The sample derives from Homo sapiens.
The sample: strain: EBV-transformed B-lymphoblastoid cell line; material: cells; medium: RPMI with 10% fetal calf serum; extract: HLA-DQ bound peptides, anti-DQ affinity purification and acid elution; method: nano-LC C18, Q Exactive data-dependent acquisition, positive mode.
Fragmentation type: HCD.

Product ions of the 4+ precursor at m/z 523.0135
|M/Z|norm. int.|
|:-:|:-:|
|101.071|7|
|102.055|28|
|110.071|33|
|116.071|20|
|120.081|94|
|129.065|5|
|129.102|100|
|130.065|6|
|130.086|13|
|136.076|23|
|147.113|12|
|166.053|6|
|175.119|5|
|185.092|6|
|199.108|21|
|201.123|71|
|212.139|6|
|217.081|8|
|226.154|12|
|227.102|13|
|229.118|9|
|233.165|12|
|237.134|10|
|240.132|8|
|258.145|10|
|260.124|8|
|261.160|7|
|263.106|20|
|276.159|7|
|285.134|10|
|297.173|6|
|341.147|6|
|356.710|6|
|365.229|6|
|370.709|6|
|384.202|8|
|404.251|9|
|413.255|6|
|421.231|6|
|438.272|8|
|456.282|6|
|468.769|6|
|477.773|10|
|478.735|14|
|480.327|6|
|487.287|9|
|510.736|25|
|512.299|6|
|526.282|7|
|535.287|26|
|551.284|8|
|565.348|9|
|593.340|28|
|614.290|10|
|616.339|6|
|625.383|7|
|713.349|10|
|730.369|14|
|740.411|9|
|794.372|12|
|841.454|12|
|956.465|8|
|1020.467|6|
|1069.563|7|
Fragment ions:
* 147.113 = y1 +K
* 276.159 = y2 +E
* 404.251 = y3 +K
* 551.284 = y4 +M[Oxidation]
* 794.372 = y6 +NE
* 1020.467 = y8 +PE
* 510.736 = y8++
* 229.118 = b2 +DL
* 456.282 = b4 +KV
* 593.340 = b5 +H
* 297.173 = b5++
* 740.411 = b6 +F
* 370.709 = b6++
* 477.773 = b8++ +LT
* 1069.563 = b9 +D
* 535.287 = b9++
* 129.102 = y1-H2O
* 130.086 = y1-NH3
* 258.145 = y2-H2O
* 487.287 = y4-CH4SO
* 730.369 = y6-CH4SO
* 956.465 = y8-CH4SO
* 478.735 = y8-CH4SO++
* 438.272 = b4-H2O
* 468.769 = b8-H2O++
* 526.282 = b9-H2O++
* 201.123 = a2
* 565.348 = a5
* 199.108 = internal PE-CO
* 217.081 = internal TD
* 227.102 = internal PE
* 233.165 = internal FL-CO
* 237.134 = internal VH
* 261.160 = internal FL
* 285.134 = internal HF
* 341.147 = internal PEN
* 365.229 = internal KVH
* 384.202 = internal VHF
* 512.299 = internal KVHF
* 102.055 = E immonium
* 110.071 = H immonium
* 120.081 = F immonium
Assignment: DLKVHFLTDPENEM[Oxidation]KEK
Chance of being right: 98%
Chemical formula: C91H145N23O31S; Precursor mass error: +2.5 ppm; Intensity explained: 78%; Bond coverage: 11 of 16; Organism: Homo sapiens; Order taken from the database: D1-L2, K3-V4, L7-T8, P10-E11, N12-E13